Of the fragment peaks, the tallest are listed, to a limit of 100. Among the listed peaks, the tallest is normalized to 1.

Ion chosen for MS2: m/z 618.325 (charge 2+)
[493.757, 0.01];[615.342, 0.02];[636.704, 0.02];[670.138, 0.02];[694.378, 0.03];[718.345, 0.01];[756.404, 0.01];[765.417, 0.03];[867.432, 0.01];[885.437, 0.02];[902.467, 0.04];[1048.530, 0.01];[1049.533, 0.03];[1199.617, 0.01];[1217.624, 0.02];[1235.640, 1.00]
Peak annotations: y(5) 694.378, y(6) 765.417, y(7) 902.467, y(8) 1049.533, b(6) 756.404, b(7) 885.437, b(7)-H2O 867.432, parent 1235.640
Assignment: SVFHAK(hib)EFGK 40% / something else 60%
Precursor neutral mass: 1234.635 Da

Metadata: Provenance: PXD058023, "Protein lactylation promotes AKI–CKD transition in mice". Species: Mus musculus. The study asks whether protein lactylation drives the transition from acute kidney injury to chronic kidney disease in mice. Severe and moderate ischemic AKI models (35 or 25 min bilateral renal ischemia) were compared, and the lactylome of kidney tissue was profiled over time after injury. Conditions of this sample: material: kidney. enzyme=trypsin. Acquisition instrument: timsTOF Pro. Peaks come from MaxQuant's processed lists, in which most multiply charged fragments are given as 1+.